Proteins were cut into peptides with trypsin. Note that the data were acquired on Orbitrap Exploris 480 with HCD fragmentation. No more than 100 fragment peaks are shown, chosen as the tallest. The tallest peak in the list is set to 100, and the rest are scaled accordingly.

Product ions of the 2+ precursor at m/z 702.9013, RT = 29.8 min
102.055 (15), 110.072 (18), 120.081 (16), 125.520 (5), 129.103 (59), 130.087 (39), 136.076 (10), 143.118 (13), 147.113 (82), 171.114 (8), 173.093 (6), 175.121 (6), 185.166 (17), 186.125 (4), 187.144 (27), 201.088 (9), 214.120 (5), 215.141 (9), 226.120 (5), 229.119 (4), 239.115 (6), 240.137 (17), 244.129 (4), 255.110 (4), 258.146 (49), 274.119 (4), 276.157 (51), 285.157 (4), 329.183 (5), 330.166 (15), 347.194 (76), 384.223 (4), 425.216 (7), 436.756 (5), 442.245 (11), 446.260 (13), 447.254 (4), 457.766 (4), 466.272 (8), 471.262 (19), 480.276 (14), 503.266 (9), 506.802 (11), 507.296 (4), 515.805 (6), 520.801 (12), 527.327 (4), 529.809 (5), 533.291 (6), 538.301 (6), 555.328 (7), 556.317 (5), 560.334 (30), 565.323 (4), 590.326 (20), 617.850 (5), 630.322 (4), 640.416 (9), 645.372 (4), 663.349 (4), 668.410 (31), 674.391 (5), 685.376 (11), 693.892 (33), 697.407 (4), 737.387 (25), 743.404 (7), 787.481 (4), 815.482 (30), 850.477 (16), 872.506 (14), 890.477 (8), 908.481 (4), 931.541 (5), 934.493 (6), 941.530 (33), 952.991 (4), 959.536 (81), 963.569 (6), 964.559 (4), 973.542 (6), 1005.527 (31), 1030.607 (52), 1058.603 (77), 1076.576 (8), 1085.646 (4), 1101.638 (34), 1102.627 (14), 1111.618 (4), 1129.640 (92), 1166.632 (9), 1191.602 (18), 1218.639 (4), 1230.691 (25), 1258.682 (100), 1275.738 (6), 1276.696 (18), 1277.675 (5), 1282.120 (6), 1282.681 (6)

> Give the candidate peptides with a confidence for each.
1. GIDRILFGSVAEK (99%)

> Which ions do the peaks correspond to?
| m/z | ion |
|---|---|
| 102.055 | imm. E |
| 120.081 | imm. F |
| 129.103 | y(1)-H2O |
| 130.087 | y(1)-NH3 |
| 143.118 | a(2) |
| 147.113 | y(1) |
| 171.114 | b(2) |
| 173.093 | internal AE-CO |
| 201.088 | internal AE |
| 226.120 | internal GSV-H2O |
| 229.119 | internal ID |
| 244.129 | internal GSV |
| 258.146 | a(3) |
| 276.157 | y(2) |
| 329.183 | y(3)-H2O |
| 330.166 | y(3)-NH3 |
| 347.194 | y(3) |
| 425.216 | b(4)-NH3 |
| 436.756 | b(8)++ |
| 442.245 | b(4) |
| 446.260 | y(4) |
| 471.262 | b(9)-H2O++ |
| 480.276 | b(9)++ |
| 520.801 | b(10)-H2O++ |
| 529.809 | b(10)++ |
| 533.291 | y(5) |
| 538.301 | b(5)-NH3 |
| 555.328 | b(5) |
| 556.317 | b(11)-H2O++ |
| 560.334 | y(10)++ |
| 565.323 | b(11)++ |
| 590.326 | y(6) |
| 617.850 | y(11)++ |
| 640.416 | a(6) |
| 668.410 | b(6) |
| 674.391 | y(12)++ |
| 693.892 | prec-H2O++ |
| 737.387 | y(7) |
| 787.481 | a(7) |
| 815.482 | b(7) |
| 850.477 | y(8) |
| 872.506 | b(8) |
| 931.541 | a(9) |
| 941.530 | b(9)-H2O |
| 959.536 | b(9) |
| 963.569 | y(9) |
| 1030.607 | a(10) |
| 1058.603 | b(10) |
| 1101.638 | y(10)-H2O |
| 1102.627 | y(10)-NH3 |
| 1111.618 | b(11)-H2O |
| 1129.640 | b(11) |
| 1230.691 | a(12) |
| 1258.682 | b(12) |

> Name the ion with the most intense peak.
The peak at m/z 1258.682 is assigned to b(12), which represents the first 12 residues (GIDRILFGSVAE), charge 1+.

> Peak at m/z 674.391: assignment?
m/z 674.391 is due to y(12)++, that is, the last 12 residues (IDRILFGSVAEK), charge 2+.